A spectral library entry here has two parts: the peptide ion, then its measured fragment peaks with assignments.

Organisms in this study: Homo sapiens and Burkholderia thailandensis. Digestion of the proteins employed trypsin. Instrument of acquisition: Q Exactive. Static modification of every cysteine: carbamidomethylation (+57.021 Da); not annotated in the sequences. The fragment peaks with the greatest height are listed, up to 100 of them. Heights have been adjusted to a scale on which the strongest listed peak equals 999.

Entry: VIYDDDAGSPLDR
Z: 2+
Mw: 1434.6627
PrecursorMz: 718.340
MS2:
116.070|10, 119.049|12,
129.102|38, 136.052|11,
136.064|16, 136.076|367 "immonium Y",
158.092|11 "y1-NH3", 175.119|215 "y1",
183.150|12, 185.165|999 "a2",
207.113|13, 213.160|443 "b2",
231.061|13 "DD internal", 233.092|30,
249.160|51 "IY-CO internal", 251.103|59 "YD-CO internal",
277.155|22 "IY internal", 279.097|103 "YD internal",
290.146|40 "y2", 302.098|10 "DDA internal",
326.172|12 "PLD internal", 331.201|20,
346.088|25 "DDD internal", 376.223|27 "b3",
392.182|15 "IYD internal", 394.125|76 "YDD internal",
417.123|32 "DDDA internal", 483.260|31 "y4-NH3",
491.142|17, 491.250|18 "b4",
500.221|11, 500.283|253 "y4",
509.152|80 "YDDD internal", 535.173|11,
552.193|14, 580.189|35,
587.314|88 "y5", 603.257|16 "y11-H2O++",
603.758|17 "y11-H2O++ isotope", 612.264|40 "y11++",
626.325|14 "y6-H2O", 644.336|394 "y6",
660.331|10, 676.311|10,
679.248|10, 700.331|14,
706.231|13, 715.373|303 "y7",
721.303|14 "b6", 724.240|13,
787.370|10, 830.401|193 "y8",
927.412|18 "y9-H2O", 935.423|10,
945.428|275 "y9", 1042.444|22 "y10-H2O",
1050.452|15, 1060.455|368 "y10",
1205.510|30 "y11-H2O", 1223.519|697 "y11",
1336.579|17
//
Confidence: confident

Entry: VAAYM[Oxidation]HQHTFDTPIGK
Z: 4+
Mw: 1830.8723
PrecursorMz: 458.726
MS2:
101.072|150 "immonium Q", 102.055|109,
110.072|299 "immonium H", 115.087|396 "AA-CO internal",
120.066|135, 120.081|267 "immonium F",
129.102|807 "y1-H2O", 130.087|297 "y1-NH3",
136.076|780 "immonium Y", 143.082|275 "AA internal",
143.118|672 "a2", 147.113|399 "y1",
157.134|87, 167.055|165,
171.113|377 "b2", 173.093|80,
173.129|124, 175.119|177,
183.113|125, 183.149|230 "PI-CO internal",
185.129|103, 185.165|116,
186.124|226 "y2-H2O", 187.108|110 "y2-NH3",
199.181|98, 201.123|197,
204.134|999 "y2", 207.113|300 "AY-CO internal",
207.639|118 "y4++", 211.144|105 "PI internal",
213.160|108, 216.123|172,
221.104|104, 221.129|174,
225.043|150, 230.081|93,
235.107|97 "AY internal", 239.095|241,
242.151|140 "b3", 247.129|183,
266.124|118 "HQ internal", 295.105|87,
299.061|157, 301.187|102,
306.145|97 "AAY internal", 317.220|139 "y3",
414.187|107, 414.272|611 "y4",
414.733|95, 434.733|75,
442.243|106, 473.288|112,
502.336|76, 506.285|92,
515.321|270 "y5", 525.247|75,
527.262|75, 530.917|96 "y13+++",
533.600|125, 543.254|91,
548.595|110, 548.923|170,
554.598|158 "y14+++", 554.780|80,
554.928|220 "y14+++ isotope", 563.787|79 "y10-NH3++",
568.844|93, 571.301|75,
572.608|91, 574.236|82,
574.741|97, 578.272|178 "y15+++",
578.609|242 "y15+++ isotope", 590.332|82,
599.294|114, 600.298|149,
602.348|155, 609.751|134,
615.757|125, 624.765|80,
630.349|211 "y6", 631.818|127 "y11-H2O++",
638.270|75, 640.825|177 "y11++",
651.275|149, 659.289|82 "b11++",
660.284|121, 682.849|96,
683.362|82, 684.380|110,
714.333|169 "y12++", 717.428|103,
763.870|126 "y13-CH4SO++", 777.419|205 "y7",
787.369|76 "y13-NH3++", 795.872|105 "y13++",
796.375|186 "y13++ isotope", 796.867|105,
878.471|113 "y8", 1015.521|90 "y9"
//
Confidence: confident

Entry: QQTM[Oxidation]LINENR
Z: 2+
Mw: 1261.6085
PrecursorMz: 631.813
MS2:
101.072|102 "a1", 110.072|41,
112.087|27 "immonium R-NH3", 128.082|100,
129.066|109, 129.102|61,
136.076|32, 146.093|154,
147.113|26, 158.093|26 "y1-NH3",
167.082|28, 175.119|171 "y1",
185.093|41, 195.077|38,
200.140|28 "IN-CO internal", 201.124|26,
210.026|41, 211.120|92,
212.104|68, 214.054|36,
216.097|25 "NE-CO internal", 223.072|32,
228.135|34 "IN internal", 229.129|33 "a2",
231.080|38 "TM[Oxidation]-H2O internal", 233.131|31,
239.114|258 "b2-H2O", 240.098|272 "b2-NH3",
244.094|35 "NE internal", 249.092|106 "TM[Oxidation] internal",
257.125|141 "b2", 272.136|61 "y2-NH3",
289.162|399 "y2", 297.120|39,
313.150|23, 323.136|167,
324.119|38, 340.162|56 "b3-H2O",
341.146|215 "b3-NH3", 358.171|32 "b3",
360.122|23, 362.175|58 "TM[Oxidation]L internal",
378.177|104, 396.188|46,
400.194|26 "y3-H2O", 406.173|24,
418.205|154 "y3", 421.231|28 "y7-CH4SO++",
444.155|44, 453.146|32,
453.229|29 "y7++", 470.170|238,
471.163|80, 471.754|31 "y8-CH4SO++",
487.198|39 "b4-H2O", 488.182|416 "b4-NH3",
498.194|23, 503.751|47 "y8++",
514.233|40 "y4-H2O", 515.220|110 "y4-NH3",
532.248|971 "y4", 543.214|38,
555.260|35, 556.246|37,
558.777|47 "y9-H2O++", 572.286|26,
573.272|59, 573.781|37,
574.288|39, 581.801|87,
582.296|313, 583.271|45,
590.808|604, 600.283|47 "b5-H2O",
601.263|110 "b5-NH3", 605.780|28,
613.374|27, 613.798|92,
614.296|201, 619.324|24,
622.356|41, 622.806|999 "precursor-H2O++",
623.794|67, 628.305|44 "y5-NH3",
645.332|655 "y5", 656.300|54,
713.367|39 "b6-H2O", 714.345|46 "b6-NH3",
741.392|41 "y6-NH3", 758.416|552 "y6",
815.441|24, 841.456|165 "y7-CH4SO",
861.408|28, 905.452|146 "y7",
942.502|413 "y8-CH4SO", 956.451|39 "b8-H2O",
957.442|34 "b8-NH3", 989.466|42 "y8-NH3",
1006.501|299 "y8", 1070.540|23
//
Confidence: confident